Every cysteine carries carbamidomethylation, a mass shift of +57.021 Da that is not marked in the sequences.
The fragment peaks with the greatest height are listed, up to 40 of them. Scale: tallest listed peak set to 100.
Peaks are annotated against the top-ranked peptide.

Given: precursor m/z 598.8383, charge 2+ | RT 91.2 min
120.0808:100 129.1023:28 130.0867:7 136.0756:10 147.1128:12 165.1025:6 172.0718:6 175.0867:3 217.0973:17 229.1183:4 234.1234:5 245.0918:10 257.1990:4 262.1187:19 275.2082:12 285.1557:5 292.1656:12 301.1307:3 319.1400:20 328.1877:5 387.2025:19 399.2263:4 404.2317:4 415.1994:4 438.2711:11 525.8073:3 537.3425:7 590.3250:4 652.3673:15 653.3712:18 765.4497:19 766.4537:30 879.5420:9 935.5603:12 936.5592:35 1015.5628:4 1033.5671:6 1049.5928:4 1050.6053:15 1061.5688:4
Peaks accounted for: 147.1128 (y1 +K); 275.2082 (y2 +K); 438.2711 (y3 +Y); 537.3425 (y4 +V); 652.3673 (y5 +D); 765.4497 (y6 +L); 935.5603 (y8 +GL); 1049.5928 (y9 +N); 262.1187 (b2 +FN); 319.1400 (b3 +G); 129.1023 (y1-H2O); 130.0867 (y1-NH3); 257.1990 (y2-H2O); 245.0918 (b2-NH3); 301.1307 (b3-H2O); 415.1994 (b4-NH3); 234.1234 (a2); 590.3250 (precursor-NH3++); 172.0718 (int NG); 229.1183 (int LD); 285.1557 (int NGL); 292.1656 (int YK); 328.1877 (int LDV); 399.2263 (int GLLD); 120.0808 (F immonium); 136.0756 (Y immonium)
Leading candidate: FNGLLDVYKK
Estimated confidence: tentative
Could also be: FNGLIDVYKK [tentative]
Mass alone cannot separate the I and L versions.

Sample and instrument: Organism: Saccharomyces cerevisiae. Sample conditions: material: mitochondria. enzyme=trypsin. Measured on Orbitrap Exploris 480.